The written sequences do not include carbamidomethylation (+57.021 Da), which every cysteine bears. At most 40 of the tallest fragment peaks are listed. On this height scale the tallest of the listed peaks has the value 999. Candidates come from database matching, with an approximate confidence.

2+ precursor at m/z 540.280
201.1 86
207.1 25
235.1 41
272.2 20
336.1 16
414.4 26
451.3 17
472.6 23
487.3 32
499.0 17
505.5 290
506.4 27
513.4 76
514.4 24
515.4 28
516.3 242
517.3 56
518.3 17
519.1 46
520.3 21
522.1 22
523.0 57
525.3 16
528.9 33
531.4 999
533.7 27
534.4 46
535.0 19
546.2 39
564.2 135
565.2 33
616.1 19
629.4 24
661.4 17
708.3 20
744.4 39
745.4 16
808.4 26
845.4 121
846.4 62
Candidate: AYTDLPFPR
Conf.: confident, 99%
Modifications: none
Matched intensity: 65%
Bond coverage: 6 of 8
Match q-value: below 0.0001
Neutral mass: 1078.545 Da
Annotation: 531.4 is precursor-H2O 2+, 516.3 is y4, 564.2 is b5, 845.4 is y7, 846.4 is y7 isotope, 517.3 is y4 isotope, 235.1 is b2, 546.2 is b5-H2O, 744.4 is y6, 565.2 is b5 isotope, 808.4 is b7, 207.1 is a2, 629.4 is y5, 272.2 is y2, 661.4 is b6, 745.4 is y6 isotope

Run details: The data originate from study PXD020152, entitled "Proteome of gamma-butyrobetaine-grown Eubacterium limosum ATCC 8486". Material from Eubacterium limosum was analysed. The sample: strain: ATCC 8486; genome: CP019962.1; material: cells; treatment: gamma-butyrobetaine as growth substrate; dose: 50 mM; medium: defined anaerobic low salt medium. Digestion enzyme: trypsin. The experiment used Orbitrap Fusion as its mass spectrometer. Expect fragment mass errors of up to 0.5 m/z.